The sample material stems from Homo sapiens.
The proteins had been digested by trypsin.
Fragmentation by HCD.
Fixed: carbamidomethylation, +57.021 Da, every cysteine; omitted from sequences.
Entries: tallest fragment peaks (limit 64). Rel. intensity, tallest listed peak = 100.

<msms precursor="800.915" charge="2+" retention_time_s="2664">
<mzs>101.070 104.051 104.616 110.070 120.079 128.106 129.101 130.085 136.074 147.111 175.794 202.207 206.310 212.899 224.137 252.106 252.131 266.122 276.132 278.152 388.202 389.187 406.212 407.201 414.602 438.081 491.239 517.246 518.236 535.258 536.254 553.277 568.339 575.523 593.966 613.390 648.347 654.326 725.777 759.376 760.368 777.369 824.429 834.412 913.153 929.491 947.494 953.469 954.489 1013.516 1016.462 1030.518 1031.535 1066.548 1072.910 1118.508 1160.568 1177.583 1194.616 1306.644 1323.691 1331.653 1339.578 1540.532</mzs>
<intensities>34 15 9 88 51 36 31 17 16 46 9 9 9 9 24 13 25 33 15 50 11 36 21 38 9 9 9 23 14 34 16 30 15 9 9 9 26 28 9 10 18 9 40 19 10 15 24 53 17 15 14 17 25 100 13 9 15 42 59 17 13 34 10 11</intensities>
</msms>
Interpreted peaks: 147.111 is y1, 278.152 is y2, 406.212 is y3, 553.277 is y4, 654.326 is y5, 824.429 is y7, 953.469 is y8, 1066.548 is y9, 1194.616 is y10, 1331.653 is y11, 407.201 is b3, 535.258 is b4, 648.347 is b5, 834.412 is b7, 947.494 is b8, 1323.691 is b11, 129.101 is y1-H2O, 130.085 is y1-NH3, 388.202 is y3-H2O, 536.254 is y4-NH3, 252.131 is b2-H2O, 389.187 is b3-H2O, 517.246 is b4-H2O, 518.236 is b4-NH3, 759.376 is b6-H2O, 760.368 is b6-NH3, 929.491 is b8-H2O, 1030.518 is b9-H2O, 1177.583 is b10-H2O, 1306.644 is b11-NH3, 128.106 is a1, 252.106 is internal NH, 266.122 is internal HQ, 276.132 is internal FQ, 101.070 is imm. Q, 104.051 is imm. M, 110.070 is imm. H, 120.079 is imm. F
Proposed peptides:
1) [Acetyl]-LNHQLEGLTFQMK - 99%
Modifications: acetylation on the N-terminus; Formula: C71H113N19O21S; Backbone bonds with an ion: 11 of 12; Source protein: Apolipoprotein A-IV (APOA4, P06727); Position in protein: 234-246; Taxon: Homo sapiens; Precursor neutral mass: 1599.815 Da